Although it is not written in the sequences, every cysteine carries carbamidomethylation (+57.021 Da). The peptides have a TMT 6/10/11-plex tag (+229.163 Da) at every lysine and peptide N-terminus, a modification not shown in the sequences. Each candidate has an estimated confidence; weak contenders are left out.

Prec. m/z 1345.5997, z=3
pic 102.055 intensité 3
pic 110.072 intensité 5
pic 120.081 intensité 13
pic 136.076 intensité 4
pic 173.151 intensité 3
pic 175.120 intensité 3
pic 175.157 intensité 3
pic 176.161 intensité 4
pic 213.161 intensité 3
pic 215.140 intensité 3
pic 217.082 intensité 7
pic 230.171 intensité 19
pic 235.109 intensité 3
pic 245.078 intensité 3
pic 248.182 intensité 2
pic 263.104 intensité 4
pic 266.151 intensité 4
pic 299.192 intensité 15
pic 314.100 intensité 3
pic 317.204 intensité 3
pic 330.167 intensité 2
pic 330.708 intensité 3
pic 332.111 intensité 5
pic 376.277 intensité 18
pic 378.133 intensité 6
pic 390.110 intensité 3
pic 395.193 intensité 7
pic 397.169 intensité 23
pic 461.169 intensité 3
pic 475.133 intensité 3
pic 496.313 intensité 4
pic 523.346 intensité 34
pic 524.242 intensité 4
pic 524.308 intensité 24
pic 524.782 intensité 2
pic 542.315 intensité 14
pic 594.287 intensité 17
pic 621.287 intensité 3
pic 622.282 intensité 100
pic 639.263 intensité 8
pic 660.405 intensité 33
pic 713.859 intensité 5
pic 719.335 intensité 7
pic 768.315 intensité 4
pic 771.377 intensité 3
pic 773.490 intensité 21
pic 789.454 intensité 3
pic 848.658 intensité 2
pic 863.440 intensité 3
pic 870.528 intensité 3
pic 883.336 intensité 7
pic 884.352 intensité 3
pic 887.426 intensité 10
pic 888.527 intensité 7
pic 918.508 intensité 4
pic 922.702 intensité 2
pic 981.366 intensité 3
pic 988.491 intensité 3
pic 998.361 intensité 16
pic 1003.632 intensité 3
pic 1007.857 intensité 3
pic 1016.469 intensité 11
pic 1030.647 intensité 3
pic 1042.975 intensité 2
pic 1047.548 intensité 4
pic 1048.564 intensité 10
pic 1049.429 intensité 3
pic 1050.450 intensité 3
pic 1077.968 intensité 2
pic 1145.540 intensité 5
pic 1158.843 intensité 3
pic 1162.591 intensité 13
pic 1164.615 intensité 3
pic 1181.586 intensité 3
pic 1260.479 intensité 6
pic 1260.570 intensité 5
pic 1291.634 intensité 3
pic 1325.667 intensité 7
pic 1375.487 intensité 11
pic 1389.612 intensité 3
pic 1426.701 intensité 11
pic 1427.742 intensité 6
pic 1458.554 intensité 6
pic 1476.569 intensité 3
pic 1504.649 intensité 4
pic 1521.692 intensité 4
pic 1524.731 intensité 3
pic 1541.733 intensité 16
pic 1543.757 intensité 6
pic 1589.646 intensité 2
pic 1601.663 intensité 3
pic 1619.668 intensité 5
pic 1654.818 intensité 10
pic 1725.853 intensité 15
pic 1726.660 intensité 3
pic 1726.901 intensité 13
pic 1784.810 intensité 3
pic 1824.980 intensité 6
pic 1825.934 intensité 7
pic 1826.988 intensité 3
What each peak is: 102.055 is imm E; 110.072 is imm H; 120.081 is imm F; 136.076 is imm Y; 213.161 is int. LV; 215.140 is int. TL; 217.082 is int. DT; 230.171 is intact tag; 235.109 is int. DF-CO; 245.078 is int. ED; 263.104 is int. DF; 266.151 is int. PPA; 314.100 is int. DDT-H2O; 330.167 is int. DTL; 330.708 is y3²⁺; 332.111 is int. DDT; 376.277 is y1; 378.133 is int. DDF; 390.110 is int. NCD; 395.193 is int. PPAE; 397.169 is b1; 475.133 is int. DEDD; 523.346 is y2; 524.308 is b3-H3PO4; 524.782 is y6²⁺; 594.287 is a3; 622.282 is b3; 639.263 is int. PPAEED; 660.405 is y3; 713.859 is y9²⁺; 719.335 is b4; 773.490 is y4; 789.454 is b6-H3PO4; 887.426 is b6; 1016.469 is b7; 1162.591 is y7; 1325.667 is y8; 1426.701 is y9; 1541.733 is y10; 1654.818 is y11; 1725.853 is y12
Candidate sequences:
1. S[Phospho]PQPPAEEDEDDFDDTLVAIDTYNCDLHFK 99%
Calculated monoisotopic mass: 4033.7858 Da
Cleavages seen: 16 of 29
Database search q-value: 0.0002
Observed mass: 4033.777 Da

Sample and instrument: Species of origin: Rattus norvegicus. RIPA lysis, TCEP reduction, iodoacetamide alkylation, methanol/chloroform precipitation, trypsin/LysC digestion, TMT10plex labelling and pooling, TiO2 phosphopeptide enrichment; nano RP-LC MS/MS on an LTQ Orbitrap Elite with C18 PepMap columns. Protein digestion was performed with trypsin. The data come from LTQ Orbitrap Elite.